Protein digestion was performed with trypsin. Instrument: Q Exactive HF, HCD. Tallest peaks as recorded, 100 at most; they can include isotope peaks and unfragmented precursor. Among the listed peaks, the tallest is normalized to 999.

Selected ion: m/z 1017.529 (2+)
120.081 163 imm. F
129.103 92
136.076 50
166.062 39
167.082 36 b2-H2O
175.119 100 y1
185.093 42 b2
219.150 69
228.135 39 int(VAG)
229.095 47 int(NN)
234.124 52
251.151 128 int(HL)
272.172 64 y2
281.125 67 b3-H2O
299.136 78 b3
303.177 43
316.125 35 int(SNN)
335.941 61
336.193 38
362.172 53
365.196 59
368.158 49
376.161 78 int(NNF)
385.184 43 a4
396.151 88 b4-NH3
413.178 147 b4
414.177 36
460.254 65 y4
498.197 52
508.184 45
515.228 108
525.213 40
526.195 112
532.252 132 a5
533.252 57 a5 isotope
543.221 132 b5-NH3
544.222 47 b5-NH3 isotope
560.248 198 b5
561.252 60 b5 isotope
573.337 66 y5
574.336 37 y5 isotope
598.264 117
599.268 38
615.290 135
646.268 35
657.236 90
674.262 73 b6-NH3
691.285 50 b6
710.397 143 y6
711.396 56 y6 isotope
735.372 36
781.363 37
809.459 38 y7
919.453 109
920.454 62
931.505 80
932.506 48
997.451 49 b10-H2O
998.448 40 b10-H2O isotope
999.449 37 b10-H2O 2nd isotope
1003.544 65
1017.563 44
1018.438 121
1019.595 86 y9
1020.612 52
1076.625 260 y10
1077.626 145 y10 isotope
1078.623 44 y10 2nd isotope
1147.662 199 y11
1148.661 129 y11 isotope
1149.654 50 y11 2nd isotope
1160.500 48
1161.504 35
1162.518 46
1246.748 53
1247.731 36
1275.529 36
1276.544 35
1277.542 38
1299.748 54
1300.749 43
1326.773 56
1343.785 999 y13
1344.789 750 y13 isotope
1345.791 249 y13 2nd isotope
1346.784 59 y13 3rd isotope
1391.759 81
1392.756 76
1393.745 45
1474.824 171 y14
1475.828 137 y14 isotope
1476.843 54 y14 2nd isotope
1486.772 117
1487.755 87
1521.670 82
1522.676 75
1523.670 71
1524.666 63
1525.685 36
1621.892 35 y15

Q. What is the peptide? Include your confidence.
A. PSNNFMPVAGPLVHLSTPR
Assignment confidence: 90%

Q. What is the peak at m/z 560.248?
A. For m/z 560.248, the assignment is b5: the first 5 residues (PSNNF), charge 1+.

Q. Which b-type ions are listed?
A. b2, b3, b4, b5 and b6.

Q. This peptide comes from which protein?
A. Methylcrotonoyl-CoA carboxylase subunit alpha, mitochondrial (MCCC1, Q96RQ3), residues 391 to 409.

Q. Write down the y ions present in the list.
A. y1, y2, y4, y5, y6, y7, y9, y10, y11, y13, y14 and y15.